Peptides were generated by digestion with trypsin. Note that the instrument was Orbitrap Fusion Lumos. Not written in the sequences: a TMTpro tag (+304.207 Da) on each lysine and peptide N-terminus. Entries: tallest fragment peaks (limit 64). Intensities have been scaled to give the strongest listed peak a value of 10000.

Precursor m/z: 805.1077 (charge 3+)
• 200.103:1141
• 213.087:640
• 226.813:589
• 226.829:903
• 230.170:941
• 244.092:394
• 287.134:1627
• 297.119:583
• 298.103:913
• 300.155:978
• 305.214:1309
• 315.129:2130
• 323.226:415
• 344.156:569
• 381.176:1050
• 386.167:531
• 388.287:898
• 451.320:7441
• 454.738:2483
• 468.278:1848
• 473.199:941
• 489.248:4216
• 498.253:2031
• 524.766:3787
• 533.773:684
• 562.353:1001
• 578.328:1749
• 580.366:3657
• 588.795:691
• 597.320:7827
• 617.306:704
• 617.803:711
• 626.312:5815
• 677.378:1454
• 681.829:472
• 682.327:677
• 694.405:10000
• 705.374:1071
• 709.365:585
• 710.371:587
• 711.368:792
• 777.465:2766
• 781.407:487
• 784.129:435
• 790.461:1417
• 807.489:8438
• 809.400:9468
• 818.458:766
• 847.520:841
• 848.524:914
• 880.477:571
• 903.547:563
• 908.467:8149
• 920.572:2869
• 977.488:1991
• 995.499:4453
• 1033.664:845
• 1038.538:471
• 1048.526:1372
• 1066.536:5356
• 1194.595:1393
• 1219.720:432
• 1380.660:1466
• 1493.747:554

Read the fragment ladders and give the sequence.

The neutral mass is 2412.301 Da for the 3+ precursor at m/z 805.1077.

y series, read from the C-terminus, beginning at water plus a proton (19.018):
y1 451.320: +432.302 = K(+304.21)
y2 580.366: +129.046 = E
y3 694.405: +114.039 = N
y4 807.489: +113.084 = L/I
y5 920.572: +113.083 = L/I
y6 1033.664: +113.092 = L/I
y8 1219.720: +186.056 = a gap (could be A + D, or E + G, in either order)
From the last y ion up to MH+: 1193.59 = residues left unassigned

b ions: N-terminus first, starting mass one proton (1.007):
b1 468.278: +467.271 = Y with the terminal +304.21
b2 597.320: +129.042 = E
b4 809.400: +212.080 = a gap (could be D + P, in either order)
b5 908.467: +99.067 = V
b6 995.499: +87.032 = S
b7 1066.536: +71.037 = A
b8 1194.595: +128.059 = Q
b? 1380.660: +186.065 = a gap (could be W, or A + D, or E + G, in either order)
b? 1493.747: +113.087 = L/I

These steps get as far as YE<212.080>VSAQ<186.065>LLLNEK, leaving the gaps open. Read L as L or I.

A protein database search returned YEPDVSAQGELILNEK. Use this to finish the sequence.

212.080: PD, 212.080 by calculation
186.065: GE, 186.064 by calculation
Peptide mass: 2412.303 Da (calculated).

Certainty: 99%
Fragment annotation: 451.320 [y1], 580.366 [y2], 694.405 [y3], 807.489 [y4], 920.572 [y5], 1033.664 [y6], 1219.720 [y8], 468.278 [b1], 597.320 [b2], 809.400 [b4], 908.467 [b5], 995.499 [b6], 1066.536 [b7], 1194.595 [b8], 1380.660 [b10], 1493.747 [b11], 562.353 [y2-H2O], 677.378 [y3-NH3], 790.461 [y4-NH3], 903.547 [y5-NH3], 977.488 [b6-H2O], 1048.526 [b7-H2O], 781.407 [a4], 880.477 [a5], 1038.538 [a7], 200.103 [internal-AQ], 213.087 [internal-PD], 244.092 [internal-NE], 287.134 [internal-SAQ], 297.119 [internal-QGE-H2O], 300.155 [internal-GEL], 315.129 [internal-QGE], 344.156 [internal-SAQG], 386.167 [internal-AQGE], 305.214 [whole tag]